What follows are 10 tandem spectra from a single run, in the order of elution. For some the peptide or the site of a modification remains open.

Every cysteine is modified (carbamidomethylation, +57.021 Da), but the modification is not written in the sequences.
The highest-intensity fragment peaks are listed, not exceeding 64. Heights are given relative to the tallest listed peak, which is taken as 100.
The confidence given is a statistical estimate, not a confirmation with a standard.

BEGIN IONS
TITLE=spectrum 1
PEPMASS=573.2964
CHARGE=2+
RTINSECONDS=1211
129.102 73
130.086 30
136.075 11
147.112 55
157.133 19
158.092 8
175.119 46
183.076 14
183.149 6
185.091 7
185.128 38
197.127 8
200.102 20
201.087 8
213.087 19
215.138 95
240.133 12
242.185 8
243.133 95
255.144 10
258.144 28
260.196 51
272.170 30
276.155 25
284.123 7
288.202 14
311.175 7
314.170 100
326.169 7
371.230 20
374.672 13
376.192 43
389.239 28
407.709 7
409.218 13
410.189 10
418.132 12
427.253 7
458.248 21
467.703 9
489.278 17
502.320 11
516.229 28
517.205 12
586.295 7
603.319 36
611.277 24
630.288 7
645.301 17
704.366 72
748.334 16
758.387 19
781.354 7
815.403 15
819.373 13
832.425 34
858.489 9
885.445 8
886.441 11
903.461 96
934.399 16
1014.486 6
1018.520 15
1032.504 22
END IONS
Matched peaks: y(1)-NH3 = 158.09, y(1) = 175.12, internal-EA-H2O = 183.08, internal-AQ = 200.10, internal-EA = 201.09, a(2) = 215.14, b(2) = 243.13, b(3) = 314.17, y(3) = 376.19, y(7)-H2O(2+) = 407.71, y(4) = 489.28, y(5)-NH3 = 586.30, y(5) = 603.32, y(6) = 704.37, y(7)-NH3 = 815.40, y(7) = 832.43, y(8)-H2O = 885.45, y(8)-NH3 = 886.44, y(8) = 903.46, y(9)-H2O = 1014.49, y(9) = 1032.50
Likeliest peptide: LEAQTNISNR [very strong]
Error: -4.7 ppm
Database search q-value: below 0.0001
Likely interfering peptide: KCEQVLIEK (2+), giving y(1) = 147.11, y(2) = 276.16, y(3) = 389.24, y(4) = 502.32, b(5) = 645.30, b(6) = 758.39, y(7) = 858.49, y(8) = 1018.52

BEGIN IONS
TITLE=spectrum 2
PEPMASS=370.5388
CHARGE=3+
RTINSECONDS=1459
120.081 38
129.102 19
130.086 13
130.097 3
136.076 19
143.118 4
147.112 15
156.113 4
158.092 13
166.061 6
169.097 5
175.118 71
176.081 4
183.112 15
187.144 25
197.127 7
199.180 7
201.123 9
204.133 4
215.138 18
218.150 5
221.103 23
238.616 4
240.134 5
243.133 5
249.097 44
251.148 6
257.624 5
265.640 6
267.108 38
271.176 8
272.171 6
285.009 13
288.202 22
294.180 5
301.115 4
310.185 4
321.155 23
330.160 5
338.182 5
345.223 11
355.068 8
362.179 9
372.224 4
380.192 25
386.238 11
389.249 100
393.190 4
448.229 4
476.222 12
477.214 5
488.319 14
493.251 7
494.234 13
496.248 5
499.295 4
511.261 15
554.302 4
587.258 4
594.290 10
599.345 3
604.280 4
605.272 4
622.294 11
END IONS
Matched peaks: y(1)-NH3 = 158.09, y(1) = 175.12, internal-VT-H2O = 183.11, internal-TL-CO = 187.14, internal-TL-H2O = 197.13, internal-VT = 201.12, internal-TL = 215.14, b(4)-H2O(2+) = 238.62, b(2)-H2O = 249.10, internal-HL = 251.15, b(2) = 267.11, y(2)-NH3 = 271.18, y(2) = 288.20, b(3)-H2O = 362.18, y(3)-NH3 = 372.22, b(3) = 380.19, y(3) = 389.25, b(4)-H2O = 476.22, y(4) = 488.32, internal-HLNQ = 493.25, b(4) = 494.23, y(5)-NH3 = 599.35, b(5)-H2O = 604.28, b(5)-NH3 = 605.27, b(5) = 622.29
Likeliest peptide: EHLNQVTLR [very strong]
Error: -3.9 ppm
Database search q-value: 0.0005

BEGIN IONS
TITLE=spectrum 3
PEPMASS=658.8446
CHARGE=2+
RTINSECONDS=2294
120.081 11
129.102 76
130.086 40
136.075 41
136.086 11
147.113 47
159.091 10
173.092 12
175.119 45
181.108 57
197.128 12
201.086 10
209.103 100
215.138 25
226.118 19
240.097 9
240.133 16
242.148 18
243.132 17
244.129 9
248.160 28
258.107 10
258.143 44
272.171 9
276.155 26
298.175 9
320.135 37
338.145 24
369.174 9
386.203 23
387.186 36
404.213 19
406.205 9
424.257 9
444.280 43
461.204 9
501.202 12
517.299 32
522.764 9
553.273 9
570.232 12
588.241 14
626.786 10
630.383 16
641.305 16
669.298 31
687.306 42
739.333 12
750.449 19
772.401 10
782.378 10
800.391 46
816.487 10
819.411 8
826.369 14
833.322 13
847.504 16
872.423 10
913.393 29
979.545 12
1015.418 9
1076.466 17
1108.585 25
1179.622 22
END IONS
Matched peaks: y(1)-H2O = 129.10, y(1)-NH3 = 130.09, imm(Y) = 136.08, y(1) = 147.11, internal-AE-CO = 173.09, a(2) = 181.11, internal-AE = 201.09, b(2) = 209.10, internal-QE-H2O = 240.10, internal-LQ = 242.15, internal-QE = 258.11, y(2)-H2O = 258.14, y(2) = 276.16, b(3)-H2O = 320.14, b(3) = 338.15, y(3)-H2O = 386.20, y(3)-NH3 = 387.19, y(3) = 404.21, b(4) = 501.20, y(4) = 517.30, b(5)-H2O = 570.23, b(5) = 588.24, y(5) = 630.38, b(6)-H2O = 669.30, b(6) = 687.31, a(7) = 772.40, b(7)-H2O = 782.38, b(7) = 800.39, y(7) = 816.49, y(8) = 979.55, y(9) = 1108.59, y(10) = 1179.62
Likeliest peptide: HAEYSVILQEK [very strong]
Error: -1.9 ppm
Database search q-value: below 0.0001

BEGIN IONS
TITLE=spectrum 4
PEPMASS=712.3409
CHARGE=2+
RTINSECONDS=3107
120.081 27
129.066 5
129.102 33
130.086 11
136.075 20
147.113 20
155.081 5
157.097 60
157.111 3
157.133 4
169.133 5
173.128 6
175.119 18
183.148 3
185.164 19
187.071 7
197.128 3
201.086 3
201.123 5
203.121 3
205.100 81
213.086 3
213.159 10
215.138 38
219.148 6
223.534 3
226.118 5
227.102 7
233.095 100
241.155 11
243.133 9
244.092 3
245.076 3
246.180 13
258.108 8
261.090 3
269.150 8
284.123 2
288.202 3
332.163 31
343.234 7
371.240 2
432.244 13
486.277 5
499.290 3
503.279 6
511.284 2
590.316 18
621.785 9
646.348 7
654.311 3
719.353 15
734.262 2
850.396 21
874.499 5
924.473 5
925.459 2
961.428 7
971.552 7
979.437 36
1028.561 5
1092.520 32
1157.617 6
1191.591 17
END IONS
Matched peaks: internal-AG = 129.07, y(1)-H2O = 129.10, y(1)-NH3 = 130.09, y(1) = 147.11, internal-VI-CO = 185.16, internal-GE = 187.07, a(2) = 205.10, internal-VI = 213.16, internal-IE-CO = 215.14, b(2) = 233.10, internal-IE = 243.13, y(2) = 246.18, internal-AGE = 258.11, internal-EM = 261.09, b(3) = 332.16, y(4) = 432.24, y(5) = 503.28, y(6) = 590.32, y(7) = 719.35, y(8) = 850.40, y(9)-H2O = 961.43, y(9) = 979.44, y(10) = 1092.52, y(11) = 1191.59
Likeliest peptide: TMVIEMESAGEVK [very strong]
Error: -4.4 ppm
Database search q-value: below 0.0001

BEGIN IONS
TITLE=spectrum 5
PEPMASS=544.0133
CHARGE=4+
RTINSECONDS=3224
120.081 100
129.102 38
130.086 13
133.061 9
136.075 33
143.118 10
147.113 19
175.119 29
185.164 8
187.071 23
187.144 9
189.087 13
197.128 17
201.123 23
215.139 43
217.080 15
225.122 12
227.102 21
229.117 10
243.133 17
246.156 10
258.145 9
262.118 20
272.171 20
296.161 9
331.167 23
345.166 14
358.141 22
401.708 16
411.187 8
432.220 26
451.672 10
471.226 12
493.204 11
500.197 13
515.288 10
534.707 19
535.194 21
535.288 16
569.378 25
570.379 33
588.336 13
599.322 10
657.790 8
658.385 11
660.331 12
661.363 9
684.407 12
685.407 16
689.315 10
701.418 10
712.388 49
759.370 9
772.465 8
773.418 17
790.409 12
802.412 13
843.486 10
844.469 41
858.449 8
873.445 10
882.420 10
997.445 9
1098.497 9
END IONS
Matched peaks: imm(F) = 120.08, y(1)-H2O = 129.10, y(1)-NH3 = 130.09, imm(Y) = 136.08, y(1) = 147.11, y(2)-H2O = 258.15, b(5) = 599.32, y(11)(2+) = 657.79, y(7) = 882.42, y(8) = 997.45, y(9) = 1098.50
Likeliest peptide: KIPEMLFSETDGEEKYEK [strong]
Error: -2.6 ppm
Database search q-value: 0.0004

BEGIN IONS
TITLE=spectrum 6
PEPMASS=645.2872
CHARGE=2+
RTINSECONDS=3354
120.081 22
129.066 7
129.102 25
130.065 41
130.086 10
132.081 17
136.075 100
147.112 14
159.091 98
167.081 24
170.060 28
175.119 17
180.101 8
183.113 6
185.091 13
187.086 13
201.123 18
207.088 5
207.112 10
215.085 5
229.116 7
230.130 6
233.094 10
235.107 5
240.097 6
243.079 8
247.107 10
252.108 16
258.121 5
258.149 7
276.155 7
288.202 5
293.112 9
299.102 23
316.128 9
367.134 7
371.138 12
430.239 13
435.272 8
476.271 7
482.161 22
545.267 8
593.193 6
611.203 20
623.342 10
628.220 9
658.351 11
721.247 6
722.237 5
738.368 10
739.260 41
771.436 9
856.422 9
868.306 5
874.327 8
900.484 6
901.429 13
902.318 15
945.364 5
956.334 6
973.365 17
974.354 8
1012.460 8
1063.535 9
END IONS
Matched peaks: imm(F) = 120.08, y(1)-H2O = 129.10, y(1)-NH3 = 130.09, imm(Y) = 136.08, y(1) = 147.11, a(2) = 233.09, b(2)-H2O = 243.08, y(2) = 276.16, b(3)-H2O = 371.14, y(4) = 476.27, y(5) = 623.34, y(6) = 738.37, y(7) = 901.43, y(8)-NH3 = 1012.46
Likeliest peptide: EMQYDFSLEK [very strong]
Error: -3.6 ppm
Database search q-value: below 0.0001

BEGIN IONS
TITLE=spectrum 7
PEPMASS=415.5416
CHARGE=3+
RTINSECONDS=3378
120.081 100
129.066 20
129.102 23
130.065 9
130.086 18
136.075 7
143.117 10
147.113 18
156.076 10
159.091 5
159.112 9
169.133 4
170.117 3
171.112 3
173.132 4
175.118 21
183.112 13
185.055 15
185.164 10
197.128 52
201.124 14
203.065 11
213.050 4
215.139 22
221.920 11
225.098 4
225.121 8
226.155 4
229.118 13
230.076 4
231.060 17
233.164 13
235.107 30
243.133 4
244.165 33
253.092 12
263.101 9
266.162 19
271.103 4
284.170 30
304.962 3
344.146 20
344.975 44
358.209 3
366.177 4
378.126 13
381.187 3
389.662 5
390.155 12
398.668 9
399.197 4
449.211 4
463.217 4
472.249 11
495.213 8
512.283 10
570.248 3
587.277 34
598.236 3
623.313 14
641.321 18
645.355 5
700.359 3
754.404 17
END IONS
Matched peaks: y(1)-H2O = 129.10, y(1)-NH3 = 130.09, y(1) = 147.11, b(2)-NH3 = 225.12, b(5) = 512.28, y(5)-NH3 = 587.28, b(6)-H2O = 623.31, b(6) = 641.32, b(7) = 754.40
Likeliest peptide: QLVNGEINDDK [strong]
Error: -1.2 ppm
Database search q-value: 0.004

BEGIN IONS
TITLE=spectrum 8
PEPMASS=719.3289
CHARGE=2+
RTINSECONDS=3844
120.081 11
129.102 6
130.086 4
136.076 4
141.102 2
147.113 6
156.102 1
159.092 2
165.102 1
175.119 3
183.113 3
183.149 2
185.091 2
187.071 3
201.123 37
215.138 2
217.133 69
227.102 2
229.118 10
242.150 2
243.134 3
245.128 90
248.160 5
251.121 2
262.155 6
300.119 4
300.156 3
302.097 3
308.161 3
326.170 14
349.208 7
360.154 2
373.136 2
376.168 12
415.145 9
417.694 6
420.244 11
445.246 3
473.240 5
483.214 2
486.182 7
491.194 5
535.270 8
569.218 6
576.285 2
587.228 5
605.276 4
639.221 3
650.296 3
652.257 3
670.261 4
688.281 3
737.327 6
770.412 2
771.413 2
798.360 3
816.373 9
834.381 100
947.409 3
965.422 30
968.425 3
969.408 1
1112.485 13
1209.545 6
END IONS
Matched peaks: imm(F) = 120.08, y(1)-H2O = 129.10, y(1)-NH3 = 130.09, y(1) = 147.11, internal-PS = 185.09, internal-DA = 187.07, a(2) = 201.12, internal-PF-CO = 217.13, b(2) = 229.12, internal-PF = 245.13, y(2) = 248.16, internal-PSD = 300.12, internal-DDA = 302.10, b(3)-H2O = 308.16, b(3) = 326.17, y(3) = 349.21, internal-PFM = 376.17, internal-PSDD = 415.15, y(8)(2+) = 417.69, y(4) = 420.24, a(4) = 445.25, b(4) = 473.24, y(9)(2+) = 483.21, internal-PSDDA = 486.18, y(5) = 535.27, internal-PSDDAT = 587.23, y(11)(2+) = 605.28, y(6) = 650.30, y(7) = 737.33, y(8)-H2O = 816.37, y(8) = 834.38, y(9)-H2O = 947.41, y(9) = 965.42, y(10) = 1112.49, y(11) = 1209.55
Likeliest peptide: DLPFMPSDDATTK [very strong]
Error: -4.2 ppm
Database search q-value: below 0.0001

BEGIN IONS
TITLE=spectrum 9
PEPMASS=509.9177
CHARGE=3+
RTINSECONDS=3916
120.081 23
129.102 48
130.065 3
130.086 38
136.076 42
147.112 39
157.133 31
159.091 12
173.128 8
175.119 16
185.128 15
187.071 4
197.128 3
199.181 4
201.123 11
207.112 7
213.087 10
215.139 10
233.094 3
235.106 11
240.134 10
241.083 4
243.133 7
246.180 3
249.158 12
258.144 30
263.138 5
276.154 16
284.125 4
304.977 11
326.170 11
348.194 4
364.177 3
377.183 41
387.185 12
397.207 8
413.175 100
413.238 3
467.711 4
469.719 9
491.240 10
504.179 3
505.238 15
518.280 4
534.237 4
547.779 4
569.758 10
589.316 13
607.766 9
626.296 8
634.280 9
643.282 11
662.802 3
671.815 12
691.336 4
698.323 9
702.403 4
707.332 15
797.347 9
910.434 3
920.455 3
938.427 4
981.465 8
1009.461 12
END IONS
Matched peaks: imm(F) = 120.08, y(1)-H2O = 129.10, y(1)-NH3 = 130.09, imm(Y) = 136.08, y(1) = 147.11, y(2)-H2O = 258.14, y(2) = 276.15, internal-GYGV = 377.18, b(13)(2+) = 691.34, a(9) = 910.43, b(9) = 938.43
Likeliest peptide: AGYGVFDDITRGEK [weak] or ELAQNRHCELEK with an M+1 precursor [very weak]

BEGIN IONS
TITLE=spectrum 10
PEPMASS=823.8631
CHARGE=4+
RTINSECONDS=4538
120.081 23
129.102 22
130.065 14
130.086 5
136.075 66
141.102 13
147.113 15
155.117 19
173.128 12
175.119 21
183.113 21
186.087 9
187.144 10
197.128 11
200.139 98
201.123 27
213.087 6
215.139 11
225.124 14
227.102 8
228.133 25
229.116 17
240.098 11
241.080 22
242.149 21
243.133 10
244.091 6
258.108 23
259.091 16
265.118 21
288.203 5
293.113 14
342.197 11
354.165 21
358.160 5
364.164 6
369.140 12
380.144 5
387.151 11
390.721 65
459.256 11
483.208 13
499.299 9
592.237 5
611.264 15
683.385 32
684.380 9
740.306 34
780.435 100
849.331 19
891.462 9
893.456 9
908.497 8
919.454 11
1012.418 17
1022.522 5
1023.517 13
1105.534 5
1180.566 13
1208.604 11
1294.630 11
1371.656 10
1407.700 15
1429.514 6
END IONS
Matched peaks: y(1)-H2O = 129.10, y(1)-NH3 = 130.09, imm(Y) = 136.08, y(1) = 147.11, a(2) = 200.14, b(2) = 228.13, internal-LDE = 358.16, y(3) = 364.16, internal-YES = 380.14, y(7) = 849.33, y(12) = 1429.51
Likeliest peptide: NIYESLDEVTIKDTLEGDNMYTCSHCGK [weak]

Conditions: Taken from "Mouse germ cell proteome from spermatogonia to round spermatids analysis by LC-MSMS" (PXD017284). The sample was taken from Mus musculus. Conditions of this sample: material: male germ cells; time: round spermatids; fraction: fraction 1. Cleaved with trypsin. MS instrument: Q Exactive HF | fragmentation: HCD.